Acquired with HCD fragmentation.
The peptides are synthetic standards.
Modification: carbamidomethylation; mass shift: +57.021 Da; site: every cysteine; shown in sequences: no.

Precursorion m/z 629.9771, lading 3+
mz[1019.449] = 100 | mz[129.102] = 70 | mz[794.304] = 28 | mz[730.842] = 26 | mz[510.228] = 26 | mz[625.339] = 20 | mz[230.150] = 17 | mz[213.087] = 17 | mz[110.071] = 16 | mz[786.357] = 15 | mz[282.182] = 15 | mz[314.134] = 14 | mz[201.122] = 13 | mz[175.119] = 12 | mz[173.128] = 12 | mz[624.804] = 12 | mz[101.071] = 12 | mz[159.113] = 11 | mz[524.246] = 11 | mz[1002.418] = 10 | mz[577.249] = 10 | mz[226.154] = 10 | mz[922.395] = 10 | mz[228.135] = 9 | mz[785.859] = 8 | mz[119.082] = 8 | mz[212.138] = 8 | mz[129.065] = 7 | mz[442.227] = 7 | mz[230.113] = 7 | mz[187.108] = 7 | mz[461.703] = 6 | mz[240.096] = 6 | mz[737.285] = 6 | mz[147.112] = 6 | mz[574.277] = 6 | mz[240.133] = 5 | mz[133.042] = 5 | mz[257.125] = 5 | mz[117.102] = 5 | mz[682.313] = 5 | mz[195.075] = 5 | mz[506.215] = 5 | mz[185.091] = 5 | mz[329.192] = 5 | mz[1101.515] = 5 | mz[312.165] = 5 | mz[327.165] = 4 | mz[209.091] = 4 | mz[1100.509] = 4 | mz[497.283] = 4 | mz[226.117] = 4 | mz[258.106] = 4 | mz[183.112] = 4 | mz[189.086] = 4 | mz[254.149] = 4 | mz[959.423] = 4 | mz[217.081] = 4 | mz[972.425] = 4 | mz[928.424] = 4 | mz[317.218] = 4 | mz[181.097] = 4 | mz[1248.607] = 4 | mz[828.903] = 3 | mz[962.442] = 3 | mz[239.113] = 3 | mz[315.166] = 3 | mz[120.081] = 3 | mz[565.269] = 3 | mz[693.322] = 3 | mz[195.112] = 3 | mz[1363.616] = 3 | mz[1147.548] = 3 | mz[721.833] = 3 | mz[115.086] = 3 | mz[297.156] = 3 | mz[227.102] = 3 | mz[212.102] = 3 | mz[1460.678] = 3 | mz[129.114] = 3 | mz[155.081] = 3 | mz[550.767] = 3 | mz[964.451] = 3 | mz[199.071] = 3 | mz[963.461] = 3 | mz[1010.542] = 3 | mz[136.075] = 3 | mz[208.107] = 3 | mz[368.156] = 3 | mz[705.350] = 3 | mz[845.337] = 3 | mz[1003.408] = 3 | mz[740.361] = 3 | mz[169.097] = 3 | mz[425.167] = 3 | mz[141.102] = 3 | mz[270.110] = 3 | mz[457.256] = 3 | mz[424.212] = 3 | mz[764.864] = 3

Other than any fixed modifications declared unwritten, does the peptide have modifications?
None to report.

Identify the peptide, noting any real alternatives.
LSVQPDTKPKGCAGCNR
Chance of being right: 0.99

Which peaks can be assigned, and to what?
immonium Q 101.071, AG internal 129.065, immonium R 129.114, immonium C(cam) 133.042, SV-CO internal 159.113, SV-H2O internal 169.097, a2 173.128, y1 175.119, b2-H2O 183.112, PD-CO internal 185.091, SV internal 187.108, DT-CO internal 189.086, DT-H2O internal 199.071, b2 201.122, TK-H2O internal 212.138, PD internal 213.087, DT internal 217.081, QP internal 226.117, KP internal 226.154, VQ internal 228.135, TK internal 230.150, b3-H2O 282.182, SVQ-H2O internal 297.156, PDT internal 314.134, SVQ internal 315.166, PDTK internal 442.227, y8(2+) 461.703, y4 506.215, y9(2+) 510.228, y10(2+) 574.277, y5 577.249, y11(2+) 624.804, y12(2+) 682.313, y13-H2O(2+) 721.833, y13(2+) 730.842, y6 737.285, y14-H2O(2+) 785.859, y14-NH3(2+) 786.357, y7 794.304, y8 922.395, y9-NH3 1002.418, y9 1019.449, y10 1147.548, y11 1248.607, y12 1363.616, y13 1460.678